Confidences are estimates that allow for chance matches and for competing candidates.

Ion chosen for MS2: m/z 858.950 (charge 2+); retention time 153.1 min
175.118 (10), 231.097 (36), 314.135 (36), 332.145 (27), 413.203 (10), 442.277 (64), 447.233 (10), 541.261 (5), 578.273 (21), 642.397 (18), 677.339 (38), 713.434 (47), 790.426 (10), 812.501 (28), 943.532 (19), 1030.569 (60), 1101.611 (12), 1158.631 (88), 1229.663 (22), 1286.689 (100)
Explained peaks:
mz,ion
175.12,y1 +R
442.28,y4 +PAV
642.40,y6 +SL
713.43,y7 +A
812.50,y8 +V
943.53,y9 +M
1030.57,y10 +S
1101.61,y11 +A
1158.63,y12 +G
1229.66,y13 +A
1286.69,y14 +G
231.10,b2 +TE
332.15,b3 +T
314.14,b3-H2O
413.20,b4-H2O
541.26,b6-H2O
Interpretation: TETVGAGASMVASLPAVR
Match probability: 99%
Chemical formula: C72H125N21O25S | Calculated mass: 1715.8876 Da | Backbone bonds with an ion: 13 of 17 | Protein's organism: Pseudomonas putida | Measured neutral mass: 1715.885 Da | Residues the ladder does not order: T1-E2, S13-L14, P15-V17

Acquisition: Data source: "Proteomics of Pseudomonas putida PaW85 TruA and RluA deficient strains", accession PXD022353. The sample was taken from Pseudomonas putida KT2440. Conditions of this sample: strain: PaW85 (KT2440 isogenic); material: whole cells; genotype: truA deletion; medium: M9 glucose + casamino acids; time: mid-log phase. The proteins underwent trypsin digestion. Spectrometer: LTQ Orbitrap XL.